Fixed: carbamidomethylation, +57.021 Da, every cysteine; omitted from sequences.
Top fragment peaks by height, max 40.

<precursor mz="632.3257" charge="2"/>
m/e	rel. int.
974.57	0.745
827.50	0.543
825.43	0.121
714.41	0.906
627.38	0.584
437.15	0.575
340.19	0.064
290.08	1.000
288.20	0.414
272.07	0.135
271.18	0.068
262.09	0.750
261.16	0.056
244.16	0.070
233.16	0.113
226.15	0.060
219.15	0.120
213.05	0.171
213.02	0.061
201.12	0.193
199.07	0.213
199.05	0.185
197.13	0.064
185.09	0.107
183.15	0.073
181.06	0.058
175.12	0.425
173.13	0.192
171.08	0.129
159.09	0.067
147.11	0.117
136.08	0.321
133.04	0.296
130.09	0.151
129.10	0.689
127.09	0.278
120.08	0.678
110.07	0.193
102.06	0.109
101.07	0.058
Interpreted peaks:
290.08  b2
714.41  y6
262.09  a2
974.57  y8
120.08  imm(F)
627.38  y5
437.15  b3
827.50  y7
175.12  y1
288.20  y2
133.04  a1
201.12  LS internal
173.13  LS-CO internal
272.07  b2-H2O
233.16  FL-CO internal
102.06  imm(E)
185.09  SP internal
271.18  y2-NH3
340.19  PLE internal
261.16  FL internal
Ranked matches:
#1 CEFLSPLELR (prob. 99%)
Chemical formula: C56H90N14O17S | Mass error: +3.1 ppm | Bonds covered: 6 of 9 | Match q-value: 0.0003 | Protein match: protein kinase C (DPMN_157110, A0A9D4EHH7) | Position in protein: 193-202 | Organism: Dreissena polymorpha | Observed mass: 1262.637 Da | Residues whose order the peaks leave open: C1-E2, P6-E8

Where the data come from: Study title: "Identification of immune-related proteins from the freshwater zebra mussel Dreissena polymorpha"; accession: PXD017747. Species sampled: Dreissena polymorpha. The protein sample was treated with trypsin for digestion. These spectra were measured on Q Exactive HF.